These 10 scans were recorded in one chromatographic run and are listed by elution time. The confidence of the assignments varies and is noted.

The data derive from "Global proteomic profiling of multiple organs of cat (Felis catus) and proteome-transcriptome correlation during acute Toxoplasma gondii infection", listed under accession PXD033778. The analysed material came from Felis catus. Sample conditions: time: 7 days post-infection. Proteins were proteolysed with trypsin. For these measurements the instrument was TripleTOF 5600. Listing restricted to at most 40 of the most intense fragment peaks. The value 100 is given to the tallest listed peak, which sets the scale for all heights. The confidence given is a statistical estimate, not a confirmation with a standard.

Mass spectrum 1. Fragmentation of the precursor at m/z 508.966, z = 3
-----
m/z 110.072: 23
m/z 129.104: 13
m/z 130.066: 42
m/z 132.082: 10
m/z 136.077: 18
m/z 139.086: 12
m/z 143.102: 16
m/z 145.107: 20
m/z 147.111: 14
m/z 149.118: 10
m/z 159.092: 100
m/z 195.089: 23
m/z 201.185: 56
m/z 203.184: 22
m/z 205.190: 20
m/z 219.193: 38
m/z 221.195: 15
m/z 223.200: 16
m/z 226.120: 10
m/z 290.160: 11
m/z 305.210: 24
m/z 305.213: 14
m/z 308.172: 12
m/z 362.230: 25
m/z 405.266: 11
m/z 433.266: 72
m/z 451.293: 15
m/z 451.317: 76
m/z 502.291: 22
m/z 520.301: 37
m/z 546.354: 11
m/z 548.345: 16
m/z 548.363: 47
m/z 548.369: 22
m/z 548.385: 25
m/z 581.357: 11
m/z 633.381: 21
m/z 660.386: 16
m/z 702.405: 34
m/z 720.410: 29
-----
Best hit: [iTRAQ8plex]-GASLSWAPK[iTRAQ8plex]
Match confidence: secure
Matched peaks:
- 159.092: immonium W
- 305.210: whole tag
- 362.230: b1
- 405.266: a2
- 433.266: b2
- 451.317: y1
- 502.291: b3-18
- 520.301: b3
- 548.369: y2
- 633.381: b4
- 702.405: b5-18
- 720.410: b5

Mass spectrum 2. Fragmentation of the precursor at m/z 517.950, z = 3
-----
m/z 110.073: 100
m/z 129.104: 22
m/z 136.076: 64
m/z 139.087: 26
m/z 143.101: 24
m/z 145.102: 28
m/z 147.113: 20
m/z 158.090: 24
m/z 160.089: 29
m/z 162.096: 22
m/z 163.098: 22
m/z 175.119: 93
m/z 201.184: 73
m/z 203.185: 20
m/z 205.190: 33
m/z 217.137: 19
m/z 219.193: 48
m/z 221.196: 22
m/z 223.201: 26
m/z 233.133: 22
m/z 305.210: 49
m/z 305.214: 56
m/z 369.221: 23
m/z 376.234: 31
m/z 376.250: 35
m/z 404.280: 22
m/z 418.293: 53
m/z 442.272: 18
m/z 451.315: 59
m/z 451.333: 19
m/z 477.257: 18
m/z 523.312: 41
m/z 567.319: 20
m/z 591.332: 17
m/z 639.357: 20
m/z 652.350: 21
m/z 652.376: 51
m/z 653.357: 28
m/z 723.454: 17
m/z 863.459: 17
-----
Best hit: [iTRAQ8plex]-SRDEIVEMIR
Match confidence: uncertain
Matched peaks:
- 158.090: y1-17
- 175.119: y1
- 305.214: whole tag
- 567.319: b7(2+)

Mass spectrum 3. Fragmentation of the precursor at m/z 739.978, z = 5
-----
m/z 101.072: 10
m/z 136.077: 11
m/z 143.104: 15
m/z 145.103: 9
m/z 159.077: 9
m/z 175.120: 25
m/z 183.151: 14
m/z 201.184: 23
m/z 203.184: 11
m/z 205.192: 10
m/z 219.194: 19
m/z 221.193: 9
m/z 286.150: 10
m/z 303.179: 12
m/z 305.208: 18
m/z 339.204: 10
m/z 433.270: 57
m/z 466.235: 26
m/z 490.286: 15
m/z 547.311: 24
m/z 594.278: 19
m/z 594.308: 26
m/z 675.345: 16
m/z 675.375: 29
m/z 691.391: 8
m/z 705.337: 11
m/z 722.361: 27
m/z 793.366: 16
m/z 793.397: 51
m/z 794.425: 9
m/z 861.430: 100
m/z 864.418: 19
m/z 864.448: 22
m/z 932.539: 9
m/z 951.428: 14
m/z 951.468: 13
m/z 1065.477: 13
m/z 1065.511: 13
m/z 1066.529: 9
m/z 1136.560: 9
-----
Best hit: [iTRAQ8plex]-QGGQADPLQK[iTRAQ8plex]EELQSGVDAANSAAQQYQR
Match confidence: secure
Matched peaks:
- 101.072: immonium Q
- 136.077: immonium Y
- 159.077: int. SA
- 175.120: y1
- 286.150: y2-17
- 303.179: y2
- 339.204: int. PLQ
- 433.270: b1
- 466.235: y3
- 490.286: b2
- 547.311: b3
- 594.308: y4
- 675.375: b4
- 691.391: int. K[iTRAQ8plex]EE
- 705.337: y5-17
- 722.361: y5
- 793.397: y6
- 861.430: b6
- 864.418: y7
- 951.468: y8
- 1065.511: y9
- 1136.560: y10

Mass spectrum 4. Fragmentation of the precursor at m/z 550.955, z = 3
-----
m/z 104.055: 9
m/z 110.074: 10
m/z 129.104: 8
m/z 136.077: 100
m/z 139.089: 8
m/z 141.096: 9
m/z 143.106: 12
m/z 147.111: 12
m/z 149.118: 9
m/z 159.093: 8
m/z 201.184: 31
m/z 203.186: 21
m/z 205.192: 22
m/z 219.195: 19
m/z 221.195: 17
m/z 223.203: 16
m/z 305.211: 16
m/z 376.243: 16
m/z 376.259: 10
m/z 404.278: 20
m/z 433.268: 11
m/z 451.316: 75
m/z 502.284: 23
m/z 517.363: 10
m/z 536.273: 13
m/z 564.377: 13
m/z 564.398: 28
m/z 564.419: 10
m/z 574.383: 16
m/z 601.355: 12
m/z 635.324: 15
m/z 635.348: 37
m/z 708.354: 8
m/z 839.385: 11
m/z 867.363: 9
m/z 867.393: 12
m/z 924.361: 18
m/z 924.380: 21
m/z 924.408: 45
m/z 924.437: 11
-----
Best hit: [iTRAQ8plex]-DDTQC[Carbamidomethyl]YIK[iTRAQ8plex]
Match confidence: probable
Matched peaks:
- 136.077: immonium Y
- 305.211: whole tag
- 451.316: y1
- 564.398: y2
- 924.408: b5

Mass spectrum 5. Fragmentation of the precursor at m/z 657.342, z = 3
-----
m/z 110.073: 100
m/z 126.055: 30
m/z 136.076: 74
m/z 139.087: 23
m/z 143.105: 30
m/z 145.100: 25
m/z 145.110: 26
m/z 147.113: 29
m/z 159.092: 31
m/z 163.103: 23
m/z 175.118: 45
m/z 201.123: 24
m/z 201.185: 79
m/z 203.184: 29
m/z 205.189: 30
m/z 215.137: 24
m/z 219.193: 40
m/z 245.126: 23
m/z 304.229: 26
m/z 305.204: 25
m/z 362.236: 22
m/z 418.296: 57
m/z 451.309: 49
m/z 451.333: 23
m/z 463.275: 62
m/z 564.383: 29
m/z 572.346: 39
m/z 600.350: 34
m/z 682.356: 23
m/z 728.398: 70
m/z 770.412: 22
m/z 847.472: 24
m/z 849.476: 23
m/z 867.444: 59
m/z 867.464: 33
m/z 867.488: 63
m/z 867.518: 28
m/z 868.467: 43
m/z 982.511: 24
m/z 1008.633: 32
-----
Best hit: [iTRAQ8plex]-GTHGAFIDPTFFLSR
Match confidence: probable
Matched peaks:
- 110.073: immonium H
- 175.118: y1
- 245.126: y2-17
- 362.236: b1
- 463.275: b2
- 572.346: a3
- 600.350: b3
- 728.398: b5
- 770.412: y6
- 849.476: y7-18
- 867.464: y7
- 982.511: y8

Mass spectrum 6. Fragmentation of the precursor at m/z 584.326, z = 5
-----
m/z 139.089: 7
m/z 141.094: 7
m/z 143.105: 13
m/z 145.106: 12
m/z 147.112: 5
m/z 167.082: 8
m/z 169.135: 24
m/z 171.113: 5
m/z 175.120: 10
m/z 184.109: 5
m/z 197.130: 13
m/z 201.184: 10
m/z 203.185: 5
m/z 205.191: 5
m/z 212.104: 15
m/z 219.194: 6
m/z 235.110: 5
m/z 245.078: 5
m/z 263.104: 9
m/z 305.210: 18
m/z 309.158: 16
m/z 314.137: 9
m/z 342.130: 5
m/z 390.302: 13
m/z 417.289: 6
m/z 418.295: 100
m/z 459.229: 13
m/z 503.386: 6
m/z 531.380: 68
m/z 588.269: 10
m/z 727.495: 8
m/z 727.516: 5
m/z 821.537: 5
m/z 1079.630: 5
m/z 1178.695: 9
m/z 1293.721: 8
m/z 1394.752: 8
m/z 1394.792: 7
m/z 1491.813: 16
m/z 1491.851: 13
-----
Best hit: [iTRAQ8plex]-ILPVFDEPPNPTDVEETLK[iTRAQ8plex]R
Match confidence: secure
Matched peaks:
- 175.120: y1
- 305.210: whole tag
- 390.302: a1
- 418.295: b1
- 503.386: a2
- 531.380: b2
- 727.495: b4
- 821.537: y4
- 1079.630: y6
- 1178.695: y7
- 1293.721: y8
- 1394.792: y9
- 1491.813: y10

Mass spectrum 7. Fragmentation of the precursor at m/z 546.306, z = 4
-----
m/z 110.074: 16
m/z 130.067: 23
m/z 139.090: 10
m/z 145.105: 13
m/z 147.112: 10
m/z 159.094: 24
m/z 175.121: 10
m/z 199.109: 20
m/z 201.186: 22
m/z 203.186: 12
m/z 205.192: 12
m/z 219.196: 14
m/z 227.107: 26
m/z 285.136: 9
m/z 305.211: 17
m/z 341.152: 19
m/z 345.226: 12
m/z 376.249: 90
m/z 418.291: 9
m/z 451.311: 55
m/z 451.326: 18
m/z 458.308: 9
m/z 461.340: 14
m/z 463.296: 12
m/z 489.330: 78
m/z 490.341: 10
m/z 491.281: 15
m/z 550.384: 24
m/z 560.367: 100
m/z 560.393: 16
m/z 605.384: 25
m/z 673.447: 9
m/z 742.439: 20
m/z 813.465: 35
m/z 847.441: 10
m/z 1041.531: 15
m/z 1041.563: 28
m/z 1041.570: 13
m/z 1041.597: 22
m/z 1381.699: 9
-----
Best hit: [iTRAQ8plex]-AIALQPENPMAHFLLGR
Match confidence: secure
Matched peaks:
- 110.074: immonium H
- 175.121: y1
- 305.211: whole tag
- 345.226: y3
- 376.249: b1
- 458.308: y4
- 461.340: a2
- 489.330: b2
- 560.367: b3
- 605.384: y5
- 673.447: b4
- 742.439: y6
- 813.465: y7
- 847.441: y15(2+)
- 1041.563: y9
- 1381.699: y12

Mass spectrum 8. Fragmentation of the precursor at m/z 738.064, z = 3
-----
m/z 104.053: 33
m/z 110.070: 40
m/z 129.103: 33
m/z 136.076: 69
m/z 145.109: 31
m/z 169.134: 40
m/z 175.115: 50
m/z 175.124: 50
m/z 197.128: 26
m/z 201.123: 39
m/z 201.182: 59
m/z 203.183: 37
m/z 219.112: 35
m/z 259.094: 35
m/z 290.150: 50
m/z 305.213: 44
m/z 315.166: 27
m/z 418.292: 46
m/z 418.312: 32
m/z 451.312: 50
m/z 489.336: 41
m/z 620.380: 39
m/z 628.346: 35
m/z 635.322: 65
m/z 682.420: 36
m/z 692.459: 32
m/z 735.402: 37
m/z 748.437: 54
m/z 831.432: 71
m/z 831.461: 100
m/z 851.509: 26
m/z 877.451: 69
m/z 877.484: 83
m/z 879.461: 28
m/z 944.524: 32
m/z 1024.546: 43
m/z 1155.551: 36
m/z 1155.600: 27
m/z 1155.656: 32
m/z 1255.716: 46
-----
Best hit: [iTRAQ8plex]-LAMQEFMILPVGAANFR
Match confidence: secure
Matched peaks:
- 104.053: immonium M
- 305.213: whole tag
- 418.292: b1
- 489.336: b2
- 620.380: b3
- 635.322: y6
- 748.437: b4
- 831.461: y8
- 877.484: b5
- 944.524: y9
- 1024.546: b6
- 1155.600: b7

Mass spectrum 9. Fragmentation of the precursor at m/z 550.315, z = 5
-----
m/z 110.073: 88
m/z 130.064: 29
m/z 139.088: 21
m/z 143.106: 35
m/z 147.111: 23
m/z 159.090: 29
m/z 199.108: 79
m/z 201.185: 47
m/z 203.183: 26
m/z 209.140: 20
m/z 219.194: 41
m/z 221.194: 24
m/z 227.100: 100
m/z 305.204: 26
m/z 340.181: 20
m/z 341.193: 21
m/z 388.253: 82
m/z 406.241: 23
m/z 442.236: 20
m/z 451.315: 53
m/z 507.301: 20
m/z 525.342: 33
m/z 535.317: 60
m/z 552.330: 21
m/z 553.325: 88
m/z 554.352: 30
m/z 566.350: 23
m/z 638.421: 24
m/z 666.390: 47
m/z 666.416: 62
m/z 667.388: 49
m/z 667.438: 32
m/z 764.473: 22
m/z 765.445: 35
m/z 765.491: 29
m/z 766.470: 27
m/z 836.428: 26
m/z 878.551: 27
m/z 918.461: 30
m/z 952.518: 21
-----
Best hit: [iTRAQ8plex]-TFLVIPELAQELHVWTDK[iTRAQ8plex]
Match confidence: probable
Matched peaks:
- 110.073: immonium H
- 159.090: immonium W
- 451.315: y1
- 525.342: a2
- 535.317: b2-18
- 553.325: b2
- 566.350: y2
- 638.421: a3
- 666.416: b3
- 667.388: y3
- 765.491: b4
- 836.428: y4-17
- 878.551: b5
- 952.518: y5

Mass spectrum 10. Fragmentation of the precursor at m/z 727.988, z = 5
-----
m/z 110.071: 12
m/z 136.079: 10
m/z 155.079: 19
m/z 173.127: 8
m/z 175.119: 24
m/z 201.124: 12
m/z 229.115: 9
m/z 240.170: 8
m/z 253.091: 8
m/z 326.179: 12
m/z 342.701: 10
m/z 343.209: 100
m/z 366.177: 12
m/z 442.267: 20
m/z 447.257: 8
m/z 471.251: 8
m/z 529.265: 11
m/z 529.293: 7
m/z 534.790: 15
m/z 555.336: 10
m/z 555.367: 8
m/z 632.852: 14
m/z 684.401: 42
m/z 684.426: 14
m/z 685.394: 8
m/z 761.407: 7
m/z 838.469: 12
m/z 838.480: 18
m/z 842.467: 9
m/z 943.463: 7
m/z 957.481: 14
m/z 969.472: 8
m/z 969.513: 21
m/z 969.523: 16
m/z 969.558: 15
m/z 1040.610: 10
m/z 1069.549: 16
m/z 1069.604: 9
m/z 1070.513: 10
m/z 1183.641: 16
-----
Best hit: [iTRAQ8plex]-HLEPGMVLTVEPGIYFIDHLLDEALADPAR
Match confidence: probable
Matched peaks:
- 110.071: immonium H
- 173.127: int. TV-28
- 175.119: y1
- 201.124: int. TV
- 253.091: int. DH
- 326.179: y3-17
- 342.701: b3(2+)
- 343.209: y3
- 366.177: int. IDH
- 442.267: b1
- 529.265: y5
- 534.790: b7(2+)
- 632.852: b9-18(2+)
- 684.401: b3
- 838.469: b5
- 957.481: y9
- 969.513: b6
- 1183.641: y11